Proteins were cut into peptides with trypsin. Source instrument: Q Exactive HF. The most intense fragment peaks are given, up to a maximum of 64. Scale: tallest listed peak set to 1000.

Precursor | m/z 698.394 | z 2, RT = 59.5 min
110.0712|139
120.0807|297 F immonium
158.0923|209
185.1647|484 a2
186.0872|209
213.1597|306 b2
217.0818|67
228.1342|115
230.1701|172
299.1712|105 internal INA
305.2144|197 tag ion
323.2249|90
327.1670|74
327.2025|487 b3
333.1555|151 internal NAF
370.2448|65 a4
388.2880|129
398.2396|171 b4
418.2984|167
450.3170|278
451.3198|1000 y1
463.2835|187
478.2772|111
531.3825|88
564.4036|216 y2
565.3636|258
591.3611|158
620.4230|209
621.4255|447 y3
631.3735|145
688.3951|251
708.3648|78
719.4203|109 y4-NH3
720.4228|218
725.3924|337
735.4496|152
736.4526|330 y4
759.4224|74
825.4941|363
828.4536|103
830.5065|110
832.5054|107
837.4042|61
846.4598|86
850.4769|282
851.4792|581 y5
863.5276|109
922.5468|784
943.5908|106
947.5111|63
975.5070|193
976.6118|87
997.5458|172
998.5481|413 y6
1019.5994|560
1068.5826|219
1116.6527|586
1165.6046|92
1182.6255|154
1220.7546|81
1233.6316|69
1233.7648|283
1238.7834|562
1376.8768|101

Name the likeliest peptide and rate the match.
VINAFDDGLK[TMTpro]
Est. probability: 99%

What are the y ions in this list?
y1, y2, y3, y4, y5 and y6.

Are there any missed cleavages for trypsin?
None.

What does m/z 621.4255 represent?
The peak at m/z 621.4255 is assigned to y3, which represents the last 3 residues (GLK), charge 1+.